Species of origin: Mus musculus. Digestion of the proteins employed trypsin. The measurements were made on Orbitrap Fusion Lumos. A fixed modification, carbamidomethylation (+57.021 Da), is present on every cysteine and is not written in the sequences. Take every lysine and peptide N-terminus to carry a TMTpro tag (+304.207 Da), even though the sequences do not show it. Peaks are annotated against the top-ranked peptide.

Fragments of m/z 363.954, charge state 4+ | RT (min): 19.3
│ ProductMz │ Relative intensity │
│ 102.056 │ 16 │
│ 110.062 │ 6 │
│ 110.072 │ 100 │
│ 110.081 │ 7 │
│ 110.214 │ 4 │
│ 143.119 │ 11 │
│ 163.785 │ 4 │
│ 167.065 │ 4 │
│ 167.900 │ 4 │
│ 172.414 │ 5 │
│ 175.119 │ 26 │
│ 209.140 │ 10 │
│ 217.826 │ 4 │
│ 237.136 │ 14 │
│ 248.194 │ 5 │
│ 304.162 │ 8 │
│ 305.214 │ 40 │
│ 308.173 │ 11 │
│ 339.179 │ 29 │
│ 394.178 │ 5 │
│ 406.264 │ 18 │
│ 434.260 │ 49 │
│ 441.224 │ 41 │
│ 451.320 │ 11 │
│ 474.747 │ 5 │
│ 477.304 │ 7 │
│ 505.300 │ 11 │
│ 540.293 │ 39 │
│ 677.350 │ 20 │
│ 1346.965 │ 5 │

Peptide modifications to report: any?
No, nothing to report.

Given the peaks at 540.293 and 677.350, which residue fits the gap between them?
Between the peaks lies a gap of 137.057, matching histidine (H), for which the residue mass is 137.059.

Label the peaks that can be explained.
175.119 y1 +R; 304.162 y2 +E; 441.224 y3 +H; 540.293 y4 +V; 677.350 y5 +H; 339.179 y5^2; 434.260 b1 +E; 505.300 b2 +A; 406.264 a1; 477.304 a2; 209.140 internal-HV-28; 237.136 internal-HV; 308.173 internal-GLH; 102.056 Imm-E; 110.072 Imm-H; 305.214 tag ion

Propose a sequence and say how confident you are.
EATGLHVHER
Match probability: 99%
Alternatives: n/a

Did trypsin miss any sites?
No missed cleavages.

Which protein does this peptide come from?
AT-rich interactive domain-containing protein 2 (Arid2, E9Q7E2), residues 1246 to 1255.

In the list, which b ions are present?
b1 and b2.

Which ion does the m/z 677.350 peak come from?
The peak at m/z 677.350 belongs to y5, i.e. the last 5 residues (HVHER), charge 1+.